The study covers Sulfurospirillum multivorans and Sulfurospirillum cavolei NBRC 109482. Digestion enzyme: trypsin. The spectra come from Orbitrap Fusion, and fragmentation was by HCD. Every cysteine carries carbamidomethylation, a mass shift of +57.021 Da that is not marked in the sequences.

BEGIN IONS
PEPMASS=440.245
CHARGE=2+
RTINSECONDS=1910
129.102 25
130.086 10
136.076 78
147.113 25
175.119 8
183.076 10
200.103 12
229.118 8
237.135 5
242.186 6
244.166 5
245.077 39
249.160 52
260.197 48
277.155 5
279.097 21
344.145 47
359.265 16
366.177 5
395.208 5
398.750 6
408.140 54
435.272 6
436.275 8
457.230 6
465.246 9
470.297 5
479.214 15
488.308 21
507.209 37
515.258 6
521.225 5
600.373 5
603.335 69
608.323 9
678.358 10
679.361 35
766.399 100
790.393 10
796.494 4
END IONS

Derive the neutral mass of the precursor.
In daltons, 878.475, from (m/z − 1.00728) × 2.

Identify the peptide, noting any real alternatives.
IYDEVIK
Conf.: 99%
Could also be: none

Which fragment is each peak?
766.40 is y6, 136.08 is immonium Y, 603.34 is y5, 408.14 is internal-YDE, 249.16 is a2, 260.20 is y2, 344.15 is internal-DEV, 245.08 is internal-DE, 507.21 is internal-YDEV, 129.10 is y1-18, 147.11 is y1, 488.31 is y4, 279.10 is internal-YD, 359.27 is y3, 130.09 is y1-17, 229.12 is internal-EV, 457.23 is internal-DEVI, 242.19 is y2-18, 521.23 is b4, 277.16 is b2, 470.30 is y4-18

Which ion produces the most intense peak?
Peak m/z 766.399 -> y6: the last 6 residues (YDEVIK), charge 1+.

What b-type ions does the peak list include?
b2 and b4.

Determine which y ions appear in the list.
y1, y2, y3, y4, y5 and y6.

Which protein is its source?
Cysteine synthase (cysK, A0AA86E2W3, Sulfurospirillum multivorans), residues 235 to 241.